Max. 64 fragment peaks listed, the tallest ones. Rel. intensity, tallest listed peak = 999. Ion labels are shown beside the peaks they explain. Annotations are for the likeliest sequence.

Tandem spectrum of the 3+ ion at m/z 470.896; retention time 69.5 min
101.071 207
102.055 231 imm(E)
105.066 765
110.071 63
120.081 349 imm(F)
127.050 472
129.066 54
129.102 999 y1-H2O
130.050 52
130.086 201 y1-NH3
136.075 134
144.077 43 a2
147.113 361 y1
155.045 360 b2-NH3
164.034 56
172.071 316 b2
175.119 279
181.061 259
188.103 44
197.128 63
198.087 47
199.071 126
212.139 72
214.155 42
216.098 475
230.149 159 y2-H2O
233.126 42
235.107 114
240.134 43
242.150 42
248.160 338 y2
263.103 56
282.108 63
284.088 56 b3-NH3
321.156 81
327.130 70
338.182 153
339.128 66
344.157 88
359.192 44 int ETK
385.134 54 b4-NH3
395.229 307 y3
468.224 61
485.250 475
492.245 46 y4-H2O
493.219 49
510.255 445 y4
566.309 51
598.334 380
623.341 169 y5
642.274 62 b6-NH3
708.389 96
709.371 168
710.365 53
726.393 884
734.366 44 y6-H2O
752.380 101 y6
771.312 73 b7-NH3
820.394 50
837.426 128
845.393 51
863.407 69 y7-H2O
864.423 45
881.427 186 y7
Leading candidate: GNETKEELDFTK [99%]
Modifications: none
Formula: C60H95N15O24
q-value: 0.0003
Observed mass: 1409.666 Da
Order taken from the database: G1-N2, E3-K5

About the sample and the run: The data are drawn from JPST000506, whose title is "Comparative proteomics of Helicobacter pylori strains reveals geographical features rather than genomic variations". Sample conditions: organism: Helicobacter pylori. The protease used was trypsin.